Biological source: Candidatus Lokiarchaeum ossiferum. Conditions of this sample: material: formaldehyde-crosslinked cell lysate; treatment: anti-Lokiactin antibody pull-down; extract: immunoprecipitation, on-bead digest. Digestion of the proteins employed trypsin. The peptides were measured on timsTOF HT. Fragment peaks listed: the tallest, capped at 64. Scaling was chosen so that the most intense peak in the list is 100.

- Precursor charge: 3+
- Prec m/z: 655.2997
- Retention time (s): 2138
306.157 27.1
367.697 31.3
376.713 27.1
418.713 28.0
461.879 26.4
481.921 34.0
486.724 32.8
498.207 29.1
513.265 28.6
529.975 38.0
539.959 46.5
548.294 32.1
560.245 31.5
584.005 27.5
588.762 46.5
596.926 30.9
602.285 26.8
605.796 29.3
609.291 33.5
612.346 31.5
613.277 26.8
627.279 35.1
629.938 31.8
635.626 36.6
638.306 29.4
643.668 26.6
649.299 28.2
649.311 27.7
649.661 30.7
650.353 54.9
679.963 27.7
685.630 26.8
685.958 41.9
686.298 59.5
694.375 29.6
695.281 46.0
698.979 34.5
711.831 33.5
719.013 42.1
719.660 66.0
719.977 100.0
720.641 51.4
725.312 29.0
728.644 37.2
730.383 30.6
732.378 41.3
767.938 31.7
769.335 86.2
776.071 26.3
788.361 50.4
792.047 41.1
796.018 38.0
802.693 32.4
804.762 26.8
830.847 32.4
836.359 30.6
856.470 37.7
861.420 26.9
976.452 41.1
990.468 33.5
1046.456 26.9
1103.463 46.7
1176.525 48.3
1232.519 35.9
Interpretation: (+42.01)-SEREIMGEEEWDRQK
Probability correct: 90%
Chemical formula: C81H126N24O31S
Error: +1.6 ppm
Explained intensity: 18%
Species: Candidatus Lokiarchaeum
Precursor neutral mass: 1962.877 Da
Peak identities: 486.724 = y7-H2O++, 588.762 = y9++, 649.299 = precursor-H2O+++, 732.378 = y5, 788.361 = b6, 836.359 = b13-H2O++, 861.420 = y6, 990.468 = y7, 1103.463 = b9, 1176.525 = y9, 1232.519 = b10